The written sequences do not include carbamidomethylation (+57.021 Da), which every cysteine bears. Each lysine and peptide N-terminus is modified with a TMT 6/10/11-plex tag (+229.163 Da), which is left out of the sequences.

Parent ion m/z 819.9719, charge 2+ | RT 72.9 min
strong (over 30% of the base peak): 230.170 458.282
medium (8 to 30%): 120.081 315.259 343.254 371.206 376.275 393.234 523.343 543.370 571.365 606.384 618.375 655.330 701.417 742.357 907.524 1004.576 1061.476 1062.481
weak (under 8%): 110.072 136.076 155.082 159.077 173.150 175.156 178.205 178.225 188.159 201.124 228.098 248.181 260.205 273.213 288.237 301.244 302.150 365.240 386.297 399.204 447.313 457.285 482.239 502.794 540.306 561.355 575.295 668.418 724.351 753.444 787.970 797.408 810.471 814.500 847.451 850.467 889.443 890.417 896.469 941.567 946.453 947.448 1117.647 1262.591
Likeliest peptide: LDLPPGFM[Oxidation]FK - 99%
Modifications: oxidation on M8
Elemental formula: C73[13C]8H125N13[15N]2O18S
Error: +2.2 ppm
Intensity explained: 57%
Cleavages seen: 6 of 9
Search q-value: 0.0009
Organism: Mus musculus
Precursor neutral mass: 1637.929 Da
Fragment assignments: 376.275 (y1+) | 523.343 (y2+) | 343.254 (b1+) | 458.282 (b2+) | 571.365 (b3+) | 668.418 (b4+) | 606.384 (y3-CH4SO+) | 810.471 (y5-CH4SO+) | 907.524 (y6-CH4SO+) | 1004.576 (y7-CH4SO+) | 315.259 (a1+) | 543.370 (a3+) | 787.970 (precursor-CH4SO++) | 302.150 (internal PGF) | 399.204 (internal PPGF) | 120.081 (imm(F)) | 230.170 (cleaved tag)
Looks chimeric with: YFDSFGDLSSASAIM[Oxidation]GNAK [z=3] - 447.313 (y2+) | 540.306 (b2+) | 561.355 (y3+) | 618.375 (y4+) | 655.330 (b3+) | 742.357 (b4+) | 946.453 (b6+) | 1061.476 (b7+)

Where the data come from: Material from Mus musculus was analysed. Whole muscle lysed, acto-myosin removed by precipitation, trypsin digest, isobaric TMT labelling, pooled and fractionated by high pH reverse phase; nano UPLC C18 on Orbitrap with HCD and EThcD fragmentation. Sample details: run type: fraction series; material: soleus muscle. Peptides were generated by digestion with trypsin. Peptides were fragmented with HCD and the spectra were recorded on LTQ Orbitrap Elite.